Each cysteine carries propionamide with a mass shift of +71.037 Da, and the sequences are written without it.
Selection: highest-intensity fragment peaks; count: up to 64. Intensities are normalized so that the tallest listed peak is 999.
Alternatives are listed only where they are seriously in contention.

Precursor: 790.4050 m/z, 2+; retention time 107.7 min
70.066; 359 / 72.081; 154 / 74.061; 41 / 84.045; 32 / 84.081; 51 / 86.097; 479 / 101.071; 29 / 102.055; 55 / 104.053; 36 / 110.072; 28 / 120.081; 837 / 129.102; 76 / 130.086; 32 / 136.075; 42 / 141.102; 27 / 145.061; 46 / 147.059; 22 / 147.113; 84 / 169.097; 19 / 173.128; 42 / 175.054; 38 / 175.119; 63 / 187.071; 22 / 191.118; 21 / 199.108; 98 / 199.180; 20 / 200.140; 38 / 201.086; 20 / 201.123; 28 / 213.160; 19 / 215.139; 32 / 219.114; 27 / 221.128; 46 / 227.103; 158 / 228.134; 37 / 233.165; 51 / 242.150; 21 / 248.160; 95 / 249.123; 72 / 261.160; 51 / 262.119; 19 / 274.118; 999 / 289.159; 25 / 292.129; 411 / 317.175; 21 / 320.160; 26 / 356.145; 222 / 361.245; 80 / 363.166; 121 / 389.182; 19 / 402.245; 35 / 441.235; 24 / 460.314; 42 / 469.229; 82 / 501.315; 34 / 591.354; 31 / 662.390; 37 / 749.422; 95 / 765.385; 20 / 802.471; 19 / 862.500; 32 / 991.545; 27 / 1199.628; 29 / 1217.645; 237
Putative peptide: [+43.0058]-TFAPEEISAMVLTK (prob. 0.90)
PTMs: carbamylation on the N-terminus; Error: -0.6 ppm; Species: Homo sapiens
Fragment assignments:
m/z 70.066: immonium P
m/z 72.081: immonium V
m/z 74.061: immonium T
m/z 84.045: immonium E-H2O
m/z 84.081: immonium K-NH3
m/z 86.097: immonium L/I
m/z 102.055: immonium E
m/z 104.053: immonium M
m/z 120.081: immonium F
m/z 129.102: y1-H2O
m/z 130.086: y1-NH3
m/z 141.102: int. AP-CO
m/z 145.061: b1
m/z 147.113: y1
m/z 169.097: int. AP
m/z 173.128: int. IS-CO
m/z 191.118: int. FA-CO
m/z 199.108: int. PE-CO
m/z 201.123: int. IS
m/z 213.160: int. VL
m/z 215.139: int. LT
m/z 219.114: int. FA
m/z 227.103: int. PE
m/z 248.160: y2
m/z 274.118: b2-H2O
m/z 292.129: b2
m/z 356.145: int. PEE
m/z 361.245: y3
m/z 363.166: b3
m/z 389.182: int. SAMV
m/z 460.314: y4
m/z 469.229: int. PEEI
m/z 591.354: y5
m/z 662.390: y6
m/z 749.422: y7
m/z 862.500: y8
m/z 991.545: y9
m/z 1199.628: y11-H2O
m/z 1217.645: y11

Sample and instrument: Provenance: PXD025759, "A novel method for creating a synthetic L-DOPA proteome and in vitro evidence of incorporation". Derived from Homo sapiens. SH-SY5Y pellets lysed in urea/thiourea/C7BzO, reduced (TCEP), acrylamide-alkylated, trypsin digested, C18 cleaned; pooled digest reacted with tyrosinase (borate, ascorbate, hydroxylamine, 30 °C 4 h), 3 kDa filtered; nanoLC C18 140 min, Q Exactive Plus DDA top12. Recorded for this sample: strain: SH-SY5Y; material: cell lysate tryptic digest (pooled, untreated cells); treatment: none (unconverted control digest); dose: none. Enzyme used for proteolysis: trypsin.